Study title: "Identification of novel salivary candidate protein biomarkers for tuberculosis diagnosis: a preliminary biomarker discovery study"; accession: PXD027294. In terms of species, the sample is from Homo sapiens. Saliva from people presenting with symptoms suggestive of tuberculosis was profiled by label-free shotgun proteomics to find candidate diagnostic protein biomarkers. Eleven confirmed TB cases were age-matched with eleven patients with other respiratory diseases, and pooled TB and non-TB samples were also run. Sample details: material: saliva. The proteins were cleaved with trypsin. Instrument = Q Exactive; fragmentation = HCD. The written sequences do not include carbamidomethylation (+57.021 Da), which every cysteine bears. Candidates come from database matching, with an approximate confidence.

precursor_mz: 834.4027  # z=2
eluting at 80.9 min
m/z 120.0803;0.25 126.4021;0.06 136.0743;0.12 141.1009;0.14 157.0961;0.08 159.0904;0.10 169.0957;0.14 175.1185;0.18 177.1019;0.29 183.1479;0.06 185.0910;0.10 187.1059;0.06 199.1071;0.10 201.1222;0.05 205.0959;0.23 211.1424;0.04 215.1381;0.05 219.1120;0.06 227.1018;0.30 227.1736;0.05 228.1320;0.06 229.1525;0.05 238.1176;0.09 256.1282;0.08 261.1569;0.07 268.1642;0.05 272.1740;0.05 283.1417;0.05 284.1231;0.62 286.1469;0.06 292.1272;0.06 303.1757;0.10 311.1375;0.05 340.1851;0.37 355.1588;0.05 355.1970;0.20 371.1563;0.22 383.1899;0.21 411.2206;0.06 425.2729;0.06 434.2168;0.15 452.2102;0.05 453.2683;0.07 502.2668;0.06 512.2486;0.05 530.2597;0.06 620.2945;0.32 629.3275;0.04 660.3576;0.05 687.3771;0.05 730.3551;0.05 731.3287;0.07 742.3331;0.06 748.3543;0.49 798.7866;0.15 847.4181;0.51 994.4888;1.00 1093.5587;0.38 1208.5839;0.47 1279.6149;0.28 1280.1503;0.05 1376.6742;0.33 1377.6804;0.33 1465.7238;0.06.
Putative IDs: {"GFSPADVFVQWMQR": "almost certain, 99%"}
Modifications: none
Chemical formula: C77H110N20O20S
Explained intensity: 73%
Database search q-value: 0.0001
Observed mass: 1666.791 Da
Order not fixed by the main ion series: G1-F2
Peak identities: 994.49 y7 | 284.12 int PAD | 847.42 y6 | 748.35 y5 | 1208.58 y9 | 1093.56 y8 | 1377.68 y11 iso1 | 1376.67 y11 | 620.29 y4 | 177.10 a2 | 1279.61 y10 | 120.08 imm. F | 205.10 b2 | 371.16 int SPAD | 383.19 int PADV | 175.12 y1 | 434.22 y3 | 169.10 int PA | 141.10 int PA-28 | 185.09 int SP | 303.18 y2 | 159.09 imm. W | 238.12 int SPA-18 | 256.13 int SPA | 157.10 int SP-28 | 731.33 y5-17 | 530.26 int PADVF | 228.13 int VQ | 286.15 y2-17 | 292.13 b3 | 629.33 int PADVFV